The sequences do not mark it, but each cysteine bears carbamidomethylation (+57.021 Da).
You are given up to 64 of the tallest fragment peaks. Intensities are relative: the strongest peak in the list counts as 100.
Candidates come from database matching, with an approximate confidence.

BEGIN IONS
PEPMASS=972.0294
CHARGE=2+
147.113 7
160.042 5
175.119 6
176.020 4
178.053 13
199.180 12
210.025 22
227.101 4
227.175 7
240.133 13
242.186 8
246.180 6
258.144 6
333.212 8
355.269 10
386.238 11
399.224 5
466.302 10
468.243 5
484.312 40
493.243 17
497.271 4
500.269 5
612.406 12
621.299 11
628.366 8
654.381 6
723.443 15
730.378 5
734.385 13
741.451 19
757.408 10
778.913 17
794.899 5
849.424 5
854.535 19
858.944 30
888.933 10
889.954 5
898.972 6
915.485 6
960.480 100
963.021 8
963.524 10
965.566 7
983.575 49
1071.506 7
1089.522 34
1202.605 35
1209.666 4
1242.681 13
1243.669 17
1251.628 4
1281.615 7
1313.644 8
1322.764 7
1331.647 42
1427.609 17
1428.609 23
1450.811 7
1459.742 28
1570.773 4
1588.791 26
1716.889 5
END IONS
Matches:
1. LLKEKELEPELQCSVK (prob. 0.99)
Mods: only the fixed ones | Formula: C85H147N21O28S | Share of listed intensity explained: 77% | Taxon: Mus musculus | Measured neutral mass: 1942.044 Da | Order taken from the database: P9-E10
Annotation: 147.11 y1, 246.18 y2, 333.21 y3, 493.24 y4, 621.30 y5, 734.39 y6, 960.48 y8, 1089.52 y9, 1202.61 y10, 1331.65 y11, 1459.74 y12, 730.38 y12(2+), 1588.79 y13, 794.90 y13(2+), 1716.89 y14, 858.94 y14(2+), 915.49 y15(2+), 227.18 b2, 355.27 b3, 484.31 b4, 612.41 b5, 741.45 b6, 854.54 b7, 983.58 b8, 1209.67 b10, 1322.76 b11, 1450.81 b12, 898.97 b15(2+), 1071.51 y9-H2O, 1313.64 y11-H2O, 1570.77 y13-H2O, 466.30 b4-H2O, 723.44 b6-H2O, 965.57 b8-H2O, 199.18 a2, 963.02 parent-H2O(2+), 227.10 internal EP, 240.13 internal KE-H2O, 242.19 internal LK, 258.14 internal KE, 386.24 internal KEK, 468.24 internal PELQ, 500.27 internal EKEL, 963.52 parent-H2O(2+)+i

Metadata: Origin (species): Mus musculus. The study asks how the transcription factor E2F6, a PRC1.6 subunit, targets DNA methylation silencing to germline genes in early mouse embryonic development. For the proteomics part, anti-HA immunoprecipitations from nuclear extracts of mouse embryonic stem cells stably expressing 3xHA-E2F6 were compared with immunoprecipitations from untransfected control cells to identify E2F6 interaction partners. Sample conditions: strain: E14TG2a embryonic stem cells; material: nuclear extract; genotype: 3xHA-E2F6 expressing; treatment: anti-HA immunoprecipitation. Tandem mass spectra were obtained on Q Exactive Plus.